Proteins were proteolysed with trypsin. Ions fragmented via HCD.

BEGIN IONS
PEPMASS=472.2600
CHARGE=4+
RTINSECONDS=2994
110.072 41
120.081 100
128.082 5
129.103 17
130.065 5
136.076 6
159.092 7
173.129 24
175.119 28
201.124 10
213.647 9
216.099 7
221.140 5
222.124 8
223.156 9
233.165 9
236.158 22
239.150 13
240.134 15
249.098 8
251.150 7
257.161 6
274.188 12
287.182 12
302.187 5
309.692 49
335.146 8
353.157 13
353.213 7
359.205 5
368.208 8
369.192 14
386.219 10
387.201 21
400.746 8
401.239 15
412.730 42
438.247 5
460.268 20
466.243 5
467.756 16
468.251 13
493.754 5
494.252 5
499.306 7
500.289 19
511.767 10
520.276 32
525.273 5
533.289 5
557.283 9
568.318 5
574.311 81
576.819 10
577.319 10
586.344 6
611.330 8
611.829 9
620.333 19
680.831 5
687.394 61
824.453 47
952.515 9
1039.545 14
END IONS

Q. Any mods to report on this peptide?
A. Yes, it bears cyclisation to pyroglutamate on the N-terminus.

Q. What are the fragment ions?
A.
110.072  Imm-H
120.081  Imm-F
159.092  Imm-W
173.129  int(SL-CO)
175.119  y1
201.124  int(SL)
216.099  int(SQ)
222.124  b2-H2O
223.156  int(HI-CO)
240.134  b2
251.150  int(HI)
257.161  y2-NH3
274.188  y2
335.146  int(SQH-H2O)
353.157  int(SQH)
359.205  a3
369.192  b3-H2O
387.201  b3
412.730  y6++
460.268  y3
466.243  int(LSQH)
467.756  b8++
468.251  y7-NH3++
500.289  b4
511.767  y8-NH3++
520.276  y8++
557.283  y4-NH3
574.311  y4
576.819  y9++
577.319  y9++ 13C
611.330  y10-H2O++
611.829  y10-H2O++ 13C
620.333  y10++
687.394  y5
824.453  y6
952.515  y7
1039.545  y8

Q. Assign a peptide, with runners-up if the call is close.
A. (-17.03)-QKFLFSLSQHINWVR, probability 99%